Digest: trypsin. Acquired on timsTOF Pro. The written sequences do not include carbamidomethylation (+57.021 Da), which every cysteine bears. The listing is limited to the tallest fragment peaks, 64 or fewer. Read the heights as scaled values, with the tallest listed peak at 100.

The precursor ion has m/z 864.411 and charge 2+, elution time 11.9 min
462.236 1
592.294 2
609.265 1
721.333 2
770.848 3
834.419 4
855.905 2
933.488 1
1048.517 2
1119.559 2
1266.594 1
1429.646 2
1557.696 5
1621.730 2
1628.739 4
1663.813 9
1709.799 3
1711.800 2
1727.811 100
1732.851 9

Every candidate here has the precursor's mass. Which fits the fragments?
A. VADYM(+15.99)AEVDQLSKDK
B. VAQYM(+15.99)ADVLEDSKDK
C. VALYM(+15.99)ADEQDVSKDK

Best fit: B
Matched b and y ions by option: 2 for A, 12 for B and 2 for C.

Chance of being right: 99%
Identified fragments: b4 (462.236), y5 (592.294), b5 (609.265), y6 (721.333), y13-NH3^2 (770.848), y7 (834.419), parent-NH3^2 (855.905), y8 (933.488), y9 (1048.517), y10 (1119.559), y11 (1266.594), y12 (1429.646), y13 (1557.696), y14 (1628.739), parent (1727.811)